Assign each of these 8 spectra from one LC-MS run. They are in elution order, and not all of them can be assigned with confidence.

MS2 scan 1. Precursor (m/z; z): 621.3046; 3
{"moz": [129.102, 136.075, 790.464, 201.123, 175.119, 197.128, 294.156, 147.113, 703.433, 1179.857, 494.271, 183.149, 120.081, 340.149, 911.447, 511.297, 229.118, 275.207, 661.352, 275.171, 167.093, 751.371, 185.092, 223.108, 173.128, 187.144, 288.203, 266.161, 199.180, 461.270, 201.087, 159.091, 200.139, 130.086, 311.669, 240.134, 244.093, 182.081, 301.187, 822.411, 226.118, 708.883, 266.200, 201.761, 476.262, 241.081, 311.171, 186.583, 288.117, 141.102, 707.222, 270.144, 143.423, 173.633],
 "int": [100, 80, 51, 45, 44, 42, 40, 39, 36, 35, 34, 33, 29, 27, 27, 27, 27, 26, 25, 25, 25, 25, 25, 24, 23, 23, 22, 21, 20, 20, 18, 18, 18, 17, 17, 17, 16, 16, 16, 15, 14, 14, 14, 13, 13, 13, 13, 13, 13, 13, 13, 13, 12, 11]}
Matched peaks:
- y1 +K, 147.113
- y3 +GA, 275.171
- y5 +SV, 461.270
- y7 +AE, 661.352
- y9 +SY, 911.447
- b2 +[+57.0215]-HV, 294.156
- b4 +SI, 494.271
- b5^2 +Q, 311.669
- b6 +E, 751.371
- b7 +A, 822.411
- y1-H2O, 129.102
- y1-NH3, 130.086
- y2-H2O, 200.139
- y2-NH3, 201.123
- b4-H2O, 476.262
- a1, 167.093
- a2, 266.161
- internal AES, 288.117
- immonium Y, 136.075
Sequence: [+57.0215]-HVSIQEAESYAESVGAK
Assignment confidence: 40%
Not ruled out: H[+57.0215]VSIQEAESYAESVGAK, probability 30%
Neutral mass: 1860.892 Da

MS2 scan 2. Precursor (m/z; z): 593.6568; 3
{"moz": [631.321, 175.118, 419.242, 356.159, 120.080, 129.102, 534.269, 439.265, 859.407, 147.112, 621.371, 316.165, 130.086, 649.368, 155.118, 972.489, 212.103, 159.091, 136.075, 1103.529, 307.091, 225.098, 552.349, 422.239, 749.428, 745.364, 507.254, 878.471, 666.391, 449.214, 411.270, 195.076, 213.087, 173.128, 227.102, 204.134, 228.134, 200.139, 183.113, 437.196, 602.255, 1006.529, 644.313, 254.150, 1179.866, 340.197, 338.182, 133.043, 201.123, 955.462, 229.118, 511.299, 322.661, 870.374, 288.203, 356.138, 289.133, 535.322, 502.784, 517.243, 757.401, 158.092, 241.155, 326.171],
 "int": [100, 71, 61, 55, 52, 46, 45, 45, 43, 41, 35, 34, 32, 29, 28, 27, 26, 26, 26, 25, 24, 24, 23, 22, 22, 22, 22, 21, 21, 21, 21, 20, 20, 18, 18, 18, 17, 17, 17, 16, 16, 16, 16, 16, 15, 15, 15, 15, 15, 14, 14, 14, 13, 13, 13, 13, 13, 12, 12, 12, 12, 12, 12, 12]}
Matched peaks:
- y1 +K, 147.112
- y4 +SSW, 507.254
- y5 +H, 644.313
- y5^2, 322.661
- y6 +L, 757.401
- b1 +[+26.0157]-K, 155.118
- b3 +GQ, 340.197
- b4 +V, 439.265
- b5 +I, 552.349
- b6 +N, 666.391
- y1-H2O, 129.102
- y1-NH3, 130.086
- y2-NH3, 316.165
- b4-NH3, 422.239
- b5-NH3, 535.322
- b6-NH3, 649.368
- b9-H2O^2, 502.784
- a4, 411.270
- internal LHS, 338.182
- immonium W, 159.091
Sequence: [+26.0157]-KGQVINLDQLHSSWK
Assignment confidence: 90%
Intensity explained: 31%
Backbone bonds with an ion: 9 of 14
Protein match: Protein FAM91A1 (FAM91A1, Q658Y4)
Neutral mass: 1777.949 Da

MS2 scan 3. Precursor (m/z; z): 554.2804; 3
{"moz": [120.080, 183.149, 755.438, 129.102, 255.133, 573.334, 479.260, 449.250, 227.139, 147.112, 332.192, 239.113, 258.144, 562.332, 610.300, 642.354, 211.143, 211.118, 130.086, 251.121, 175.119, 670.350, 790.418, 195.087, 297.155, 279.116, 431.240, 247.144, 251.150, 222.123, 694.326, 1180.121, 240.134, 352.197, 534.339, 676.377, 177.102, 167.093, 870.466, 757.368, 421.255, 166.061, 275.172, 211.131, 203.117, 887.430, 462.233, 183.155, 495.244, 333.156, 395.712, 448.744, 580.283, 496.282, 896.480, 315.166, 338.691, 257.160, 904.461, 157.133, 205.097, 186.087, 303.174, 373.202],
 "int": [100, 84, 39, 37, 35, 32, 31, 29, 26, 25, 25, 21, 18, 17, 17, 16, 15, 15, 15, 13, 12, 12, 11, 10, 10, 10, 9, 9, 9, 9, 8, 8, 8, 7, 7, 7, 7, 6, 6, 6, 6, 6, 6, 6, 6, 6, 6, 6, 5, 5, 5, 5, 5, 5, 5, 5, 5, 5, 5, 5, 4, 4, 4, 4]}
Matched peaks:
- y1 +K, 147.112
- y2 +Q, 275.172
- y3 +G, 332.192
- y4 +F, 479.260
- y4^2, 240.134
- y5 +M, 610.300
- y6 +F, 757.368
- b2 +[+26.0157]-AI, 211.143
- b4 +TH, 449.250
- b5 +L, 562.332
- b6 +N, 676.377
- b6^2, 338.691
- b7 +N, 790.418
- b7^2, 395.712
- b8 +N, 904.461
- y1-H2O, 129.102
- y1-NH3, 130.086
- y2-H2O, 257.160
- y2-NH3, 258.144
- y3-NH3, 315.166
- y4-NH3, 462.233
- b4-H2O, 431.240
- b8-NH3, 887.430
- a2, 183.149
- a4, 421.255
- a5, 534.339
- internal FG-CO, 177.102
- internal GQ, 186.087
- internal FG, 205.097
- internal TH-CO, 211.118
- internal TH, 239.113
- internal FM-CO, 251.121
- internal HL, 251.150
- internal FM, 279.116
- internal FGQ, 333.156
- internal ITH, 352.197
- immonium F, 120.080
Sequence: [+26.0157]-AITHLNNNFMFGQK
Assignment confidence: 85%
Intensity explained: 67%
Backbone bonds with an ion: 11 of 13
Protein match: Heterogeneous nuclear ribonucleoprotein L (HNRNPL, P14866)
Neutral mass: 1659.819 Da

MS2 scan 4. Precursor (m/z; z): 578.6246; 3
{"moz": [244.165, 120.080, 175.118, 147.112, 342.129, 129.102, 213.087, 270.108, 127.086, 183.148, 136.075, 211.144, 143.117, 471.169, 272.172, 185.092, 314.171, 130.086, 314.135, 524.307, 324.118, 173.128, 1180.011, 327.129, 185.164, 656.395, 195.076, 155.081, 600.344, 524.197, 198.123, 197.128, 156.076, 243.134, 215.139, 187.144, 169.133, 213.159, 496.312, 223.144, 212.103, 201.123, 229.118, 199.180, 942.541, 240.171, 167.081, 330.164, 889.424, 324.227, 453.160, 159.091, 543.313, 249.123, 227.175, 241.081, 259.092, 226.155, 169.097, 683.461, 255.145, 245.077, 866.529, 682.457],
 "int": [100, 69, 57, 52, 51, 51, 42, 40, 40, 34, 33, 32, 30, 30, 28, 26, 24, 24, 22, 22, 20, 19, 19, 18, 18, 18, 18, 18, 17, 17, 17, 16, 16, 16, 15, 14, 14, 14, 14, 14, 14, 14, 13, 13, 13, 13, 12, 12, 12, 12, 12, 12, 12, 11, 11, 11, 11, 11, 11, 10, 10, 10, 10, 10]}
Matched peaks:
- y1 +K, 147.112
- y2 +P, 244.165
- y5 +EAV, 543.313
- y6 +L, 656.395
- y8 +PL, 866.529
- b2 +[+26.0157]-EG, 213.087
- b3 +E, 342.129
- b4 +E, 471.169
- y1-H2O, 129.102
- y1-NH3, 130.086
- y2-H2O, 226.155
- b2-H2O, 195.076
- b3-H2O, 324.118
- b4-H2O, 453.160
- b5-H2O, 524.197
- a2, 185.092
- a3, 314.135
- internal GPG, 212.103
- internal PGD, 270.108
- internal LEA, 314.171
- internal PLL, 324.227
- internal GPGD, 327.129
- internal PLLEA, 524.307
Sequence: [+26.0157]-EGEEAGPGDPLLEAVPK
Assignment confidence: 85%
Intensity explained: 46%
Backbone bonds with an ion: 8 of 16
Protein match: Hsp90 co-chaperone Cdc37 (CDC37, Q16543)
Neutral mass: 1732.852 Da

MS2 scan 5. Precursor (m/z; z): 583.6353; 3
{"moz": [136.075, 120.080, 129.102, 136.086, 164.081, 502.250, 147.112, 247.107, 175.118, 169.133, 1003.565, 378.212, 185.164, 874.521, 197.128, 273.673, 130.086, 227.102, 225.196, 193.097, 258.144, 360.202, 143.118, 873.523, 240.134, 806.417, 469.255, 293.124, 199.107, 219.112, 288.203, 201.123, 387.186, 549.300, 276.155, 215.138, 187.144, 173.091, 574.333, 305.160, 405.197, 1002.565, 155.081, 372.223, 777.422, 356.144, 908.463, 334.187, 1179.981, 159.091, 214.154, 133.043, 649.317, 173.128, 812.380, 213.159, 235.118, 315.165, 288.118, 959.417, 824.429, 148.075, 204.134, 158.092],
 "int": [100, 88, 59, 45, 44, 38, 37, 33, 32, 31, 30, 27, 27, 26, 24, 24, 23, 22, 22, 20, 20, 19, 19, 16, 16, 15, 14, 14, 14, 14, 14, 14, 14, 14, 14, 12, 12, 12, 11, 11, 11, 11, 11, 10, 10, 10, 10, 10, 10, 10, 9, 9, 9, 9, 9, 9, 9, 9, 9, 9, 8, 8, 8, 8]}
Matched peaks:
- y1 +K, 147.112
- y2 +E, 276.155
- y3 +E, 405.197
- y4 +P, 502.250
- y5 +F, 649.317
- y6 +Y, 812.380
- b3 +[+26.0157]-ITH, 378.212
- b5 +PV, 574.333
- b7 +YS, 824.429
- b8^2 +L, 469.255
- y1-H2O, 129.102
- y1-NH3, 130.086
- y2-H2O, 258.144
- y3-H2O, 387.186
- b3-H2O, 360.202
- b7-H2O, 806.417
- a2, 213.159
- internal HPV, 334.187
- internal PEE, 356.144
- immonium F, 120.080
- immonium Y, 136.075
Sequence: [+26.0157]-ITHPVYSLYFPEEK
Assignment confidence: 75%
Neutral mass: 1747.884 Da

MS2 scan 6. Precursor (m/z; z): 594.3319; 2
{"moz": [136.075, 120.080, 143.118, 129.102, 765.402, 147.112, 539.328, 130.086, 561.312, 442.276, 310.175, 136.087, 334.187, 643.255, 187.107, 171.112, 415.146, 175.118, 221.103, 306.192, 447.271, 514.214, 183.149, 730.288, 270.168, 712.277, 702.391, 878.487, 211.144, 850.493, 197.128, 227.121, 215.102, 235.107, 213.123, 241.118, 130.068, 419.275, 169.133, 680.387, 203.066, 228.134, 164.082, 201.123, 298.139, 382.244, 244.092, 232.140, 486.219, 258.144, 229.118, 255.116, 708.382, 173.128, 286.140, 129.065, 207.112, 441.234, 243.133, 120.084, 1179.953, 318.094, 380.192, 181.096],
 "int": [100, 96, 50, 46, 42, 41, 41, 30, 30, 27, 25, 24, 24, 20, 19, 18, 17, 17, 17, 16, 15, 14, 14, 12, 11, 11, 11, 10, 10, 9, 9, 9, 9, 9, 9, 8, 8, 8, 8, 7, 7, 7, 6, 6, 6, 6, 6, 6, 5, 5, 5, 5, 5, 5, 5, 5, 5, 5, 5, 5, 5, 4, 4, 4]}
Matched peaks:
- y1 +K, 147.112
- y2 +Y, 310.175
- b1 +[+26.0157]-H, 164.082
- b2 +G, 221.103
- b3 +L, 334.187
- b4 +I, 447.271
- b5 +N, 561.312
- b6 +F, 708.382
- b7 +G, 765.402
- b8 +I, 878.487
- y1-H2O, 129.102
- y1-NH3, 130.086
- a1, 136.087
- a3, 306.192
- a4, 419.275
- a6, 680.387
- a8, 850.493
- internal GL-CO, 143.118
- internal GL, 171.112
- internal IN, 228.134
- immonium F, 120.080
- immonium Y, 136.075
Sequence: [+26.0157]-HGLINFGIYK
Assignment confidence: 80%
Neutral mass: 1186.649 Da

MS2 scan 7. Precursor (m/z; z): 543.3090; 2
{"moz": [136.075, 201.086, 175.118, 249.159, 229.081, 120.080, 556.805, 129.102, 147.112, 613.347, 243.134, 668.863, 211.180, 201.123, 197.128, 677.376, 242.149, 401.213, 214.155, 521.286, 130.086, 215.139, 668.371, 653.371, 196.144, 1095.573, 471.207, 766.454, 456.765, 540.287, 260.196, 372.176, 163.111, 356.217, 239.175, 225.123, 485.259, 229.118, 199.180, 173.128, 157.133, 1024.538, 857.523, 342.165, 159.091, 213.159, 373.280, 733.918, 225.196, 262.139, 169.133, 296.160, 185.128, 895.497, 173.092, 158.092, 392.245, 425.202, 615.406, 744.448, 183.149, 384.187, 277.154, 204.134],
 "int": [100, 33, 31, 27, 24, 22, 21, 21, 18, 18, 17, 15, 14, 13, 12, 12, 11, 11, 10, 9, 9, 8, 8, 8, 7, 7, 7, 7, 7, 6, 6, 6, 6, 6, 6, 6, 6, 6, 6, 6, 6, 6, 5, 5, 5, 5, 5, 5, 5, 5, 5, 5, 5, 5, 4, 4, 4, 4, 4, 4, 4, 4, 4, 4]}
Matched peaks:
- y1 +K, 147.112
- y2 +L, 260.196
- y3 +L, 373.280
- y5 +IE, 615.406
- y6 +E, 744.448
- b2 +[+26.0157]-SD, 229.081
- b3 +L, 342.165
- b4 +E, 471.207
- y1-H2O, 129.102
- y1-NH3, 130.086
- a2, 201.086
Sequence: [+26.0157]-SDLEIELLK
Assignment confidence: 85%
Intensity explained: 20%
Backbone bonds with an ion: 6 of 8
Protein match: Protein FAM107B (FAM107B, Q9H098)
Neutral mass: 1084.603 Da

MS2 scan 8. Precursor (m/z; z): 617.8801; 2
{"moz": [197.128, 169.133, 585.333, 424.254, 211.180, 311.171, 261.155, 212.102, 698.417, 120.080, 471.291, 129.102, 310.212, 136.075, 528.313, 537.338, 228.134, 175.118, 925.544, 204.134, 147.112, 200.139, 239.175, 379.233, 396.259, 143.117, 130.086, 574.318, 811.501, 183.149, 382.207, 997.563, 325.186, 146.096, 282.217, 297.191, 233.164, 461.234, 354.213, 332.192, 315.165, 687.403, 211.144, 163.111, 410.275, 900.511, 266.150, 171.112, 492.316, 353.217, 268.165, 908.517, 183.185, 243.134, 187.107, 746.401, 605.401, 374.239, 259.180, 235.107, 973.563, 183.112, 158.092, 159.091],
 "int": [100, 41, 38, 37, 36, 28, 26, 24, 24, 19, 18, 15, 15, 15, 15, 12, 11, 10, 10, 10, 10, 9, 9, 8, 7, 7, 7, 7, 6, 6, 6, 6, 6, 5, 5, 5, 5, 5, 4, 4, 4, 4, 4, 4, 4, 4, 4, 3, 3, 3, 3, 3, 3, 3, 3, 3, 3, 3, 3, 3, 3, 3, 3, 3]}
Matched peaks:
- y1 +K, 147.112
- y2 +G, 204.134
- y3 +G, 261.155
- y4 +L, 374.239
- y5 +P, 471.291
- y6 +G, 528.313
- y7 +G, 585.333
- y8 +L, 698.417
- y9 +L, 811.501
- y10 +N, 925.544
- b2 +[+26.0157]-LG, 197.128
- b3 +I, 310.212
- b4 +N, 424.254
- b5 +L, 537.338
- y1-H2O, 129.102
- y1-NH3, 130.086
- y2-NH3, 187.107
- y10-NH3, 908.517
- a2, 169.133
- a3, 282.217
- a4, 396.259
- internal GI-CO, 143.117
- internal GI, 171.112
- internal PL-CO, 183.149
- internal IN-CO, 200.139
- internal PL, 211.144
- internal GGP, 212.102
- internal IN, 228.134
- internal GPL, 268.165
- internal LGGP, 325.186
Sequence: [+26.0157]-LGINLLGGPLGGK
Assignment confidence: 90%
Intensity explained: 67%
Backbone bonds with an ion: 11 of 12
Protein match: Serine/threonine-protein kinase Nek9 (NEK9, Q8TD19)
Neutral mass: 1233.746 Da

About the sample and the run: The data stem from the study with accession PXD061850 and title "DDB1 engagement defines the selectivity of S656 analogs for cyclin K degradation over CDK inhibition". Derived from Homo sapiens. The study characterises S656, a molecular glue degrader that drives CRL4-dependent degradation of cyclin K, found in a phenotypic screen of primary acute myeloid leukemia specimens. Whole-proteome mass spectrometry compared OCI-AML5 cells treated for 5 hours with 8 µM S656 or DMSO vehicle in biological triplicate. Conditions of this sample: strain: OCI-AML5; material: cells. The peptides result from digestion with trypsin. Acquired on Q Exactive HF with HCD.